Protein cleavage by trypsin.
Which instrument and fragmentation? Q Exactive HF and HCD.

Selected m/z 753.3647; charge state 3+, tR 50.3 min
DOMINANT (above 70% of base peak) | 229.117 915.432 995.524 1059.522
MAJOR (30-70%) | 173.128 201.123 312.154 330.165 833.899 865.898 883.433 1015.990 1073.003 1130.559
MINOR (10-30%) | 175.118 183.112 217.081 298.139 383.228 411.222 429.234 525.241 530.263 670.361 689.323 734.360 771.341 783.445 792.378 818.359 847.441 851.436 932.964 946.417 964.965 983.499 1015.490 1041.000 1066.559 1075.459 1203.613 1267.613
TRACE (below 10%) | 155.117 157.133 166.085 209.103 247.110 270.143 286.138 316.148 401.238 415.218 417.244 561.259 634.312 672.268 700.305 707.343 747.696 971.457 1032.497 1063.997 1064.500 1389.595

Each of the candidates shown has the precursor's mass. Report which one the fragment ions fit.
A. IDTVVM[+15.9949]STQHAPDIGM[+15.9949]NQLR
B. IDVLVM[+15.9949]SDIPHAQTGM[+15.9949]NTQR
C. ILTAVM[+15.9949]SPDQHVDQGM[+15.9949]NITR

Answer: A
Number of matched b and y ions: 17 for A, 4 for B and 3 for C.

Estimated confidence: 99%
Peak labels: 1059.52 is y9, 915.43 is y16 2+, 229.12 is b2, 995.52 is y9-CH4SO, 201.12 is a2, 330.17 is b3, 883.43 is y16-CH4SO 2+, 312.15 is b3-H2O, 865.90 is y15 2+, 1015.99 is y18 2+ iso1, 1130.56 is y10, 833.90 is y15-CH4SO 2+, 1073.00 is y19 2+, 1015.49 is y18 2+, 175.12 is y1, 1066.56 is y10-CH4SO, 792.38 is y14 2+, 847.44 is y7, 734.36 is y6, 411.22 is b4-H2O, 783.45 is y7-CH4SO, 298.14 is internal DTV-H2O, 530.26 is y9 2+, 964.97 is y17 2+, 1267.61 is y11, 1041.00 is y19-CH4SO 2+, 932.96 is y17-CH4SO 2+, 670.36 is y6-CH4SO, 217.08 is internal DT, 1203.61 is y11-CH4SO, 429.23 is b4, 1064.50 is y19-H2O 2+ iso1, 209.10 is internal HA, 747.70 is prec-NH3 3+, 415.22 is internal DTVV, 634.31 is y11 2+, 401.24 is a4, 247.11 is internal VM[+15.9949], 316.15 is internal DTV, 1064.00 is y19-H2O 2+, 286.14 is internal DIG
Probable second peptide in the scan: IATSSGEILGEQEQEQEQER, 3+, precursor 754.35. Ions: 561.26 is y4, 689.32 is y5, 818.36 is y6, 946.42 is y7, 1075.46 is y8